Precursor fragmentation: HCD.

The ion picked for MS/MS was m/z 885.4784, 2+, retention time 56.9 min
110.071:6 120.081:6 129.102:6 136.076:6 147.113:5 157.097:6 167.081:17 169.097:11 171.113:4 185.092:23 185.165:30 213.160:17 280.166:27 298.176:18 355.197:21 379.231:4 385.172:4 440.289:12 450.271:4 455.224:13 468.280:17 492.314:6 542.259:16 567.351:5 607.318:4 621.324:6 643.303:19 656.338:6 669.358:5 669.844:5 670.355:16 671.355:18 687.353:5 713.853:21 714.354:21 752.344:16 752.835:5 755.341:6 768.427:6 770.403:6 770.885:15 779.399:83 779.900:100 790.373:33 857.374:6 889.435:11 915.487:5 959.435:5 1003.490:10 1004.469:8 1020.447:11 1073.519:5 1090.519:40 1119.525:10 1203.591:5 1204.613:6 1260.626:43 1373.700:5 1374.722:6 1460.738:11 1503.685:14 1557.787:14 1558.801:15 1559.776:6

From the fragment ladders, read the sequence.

A neutral mass of 1768.942 Da follows from the precursor at m/z 885.4784 with charge 2+.

We read the y series from the C-terminus, starting from water plus a proton (19.018):
y 455.224: +436.206 = unidentified residues
y 542.259: +87.035 = S
y 643.303: +101.044 = T
y 790.373: +147.070 = F
y 889.435: +99.062 = V
y 1003.490: +114.055 = N
y 1090.519: +87.029 = S
y 1203.591: +113.072 = L/I
y 1260.626: +57.035 = G
y 1373.700: +113.074 = L/I
y 1460.738: +87.038 = S
y 1557.787: +97.049 = P
Between the last y ion and the whole peptide (MH+): 212.16 = perhaps L/I + V (order unknown)

With a proton (1.007) as the starting point, the b ladder from the N-terminus reads:
b2 213.160: +212.153 = perhaps L/I + V (order unknown)
b 567.351: +354.191 = unidentified residues

That gives [212.153]PSLGLSNVFTS[436.206]; these steps do not settle the rest. L stands for leucine or isoleucine, which have the same mass.

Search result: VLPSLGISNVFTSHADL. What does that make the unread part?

212.153 = VL (calculated 212.152)
436.206 = HADL (calculated 436.207)
Whole peptide: calculated 1768.936 Da, measured 1768.942.

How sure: high
Peak annotations: 110.07 -> immonium H, 120.08 -> immonium F, 157.10 -> int. PS-CO, 167.08 -> int. PS-H2O, 171.11 -> int. LG, 185.09 -> int. PS, 185.17 -> a2, 213.16 -> b2, 280.17 -> int. LPS-H2O, 298.18 -> int. LPS, 355.20 -> int. PSLG, 379.23 -> b4-H2O, 455.22 -> y4, 468.28 -> int. PSLGI, 492.31 -> b5-H2O, 542.26 -> y5, 567.35 -> b6, 643.30 -> y6, 687.35 -> y13++, 770.40 -> y15-H2O++, 770.89 -> y15-NH3++, 779.40 -> y15++, 779.90 -> y15++ 13C, 790.37 -> y7, 889.44 -> y8, 1003.49 -> y9, 1090.52 -> y10, 1203.59 -> y11, 1260.63 -> y12, 1373.70 -> y13, 1460.74 -> y14, 1557.79 -> y15, 1558.80 -> y15 13C